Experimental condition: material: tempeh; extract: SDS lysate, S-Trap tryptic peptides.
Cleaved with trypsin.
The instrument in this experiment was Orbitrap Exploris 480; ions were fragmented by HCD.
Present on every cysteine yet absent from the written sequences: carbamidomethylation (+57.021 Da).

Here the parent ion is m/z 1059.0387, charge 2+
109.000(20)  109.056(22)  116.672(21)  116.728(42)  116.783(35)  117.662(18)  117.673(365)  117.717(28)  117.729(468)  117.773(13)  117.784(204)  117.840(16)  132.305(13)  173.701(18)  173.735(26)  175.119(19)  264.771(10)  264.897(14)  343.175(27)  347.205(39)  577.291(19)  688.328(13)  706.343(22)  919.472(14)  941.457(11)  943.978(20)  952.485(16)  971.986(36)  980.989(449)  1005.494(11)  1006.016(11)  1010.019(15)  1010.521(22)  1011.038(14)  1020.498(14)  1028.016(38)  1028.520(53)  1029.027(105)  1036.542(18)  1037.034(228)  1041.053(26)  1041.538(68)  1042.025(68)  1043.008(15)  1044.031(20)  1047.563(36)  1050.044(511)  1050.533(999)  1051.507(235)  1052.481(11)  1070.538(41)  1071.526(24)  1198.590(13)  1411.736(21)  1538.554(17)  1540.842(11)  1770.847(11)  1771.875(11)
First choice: GRESGGQVVAEKGRETETAR - very likely, 90%
PTMs: none
Formula: C84H145N31O33
Error: +0.3 ppm
Order not shown by the fragments: G1-R2, S4-E11, G13-R14, T16-E17, T18-A19
Labelled peaks: parent-NH3++ at 1050.533, parent-H2O++ at 1050.044, b11 at 1070.538, y3 at 347.205, y9 at 1047.563, b19++ at 971.986, b3 at 343.175, y6 at 706.343, b14 at 1411.736, y18-NH3++ at 943.978, y5 at 577.291, y1 at 175.119, y18++ at 952.485, y8 at 919.472, y6-H2O at 688.328, b17 at 1770.847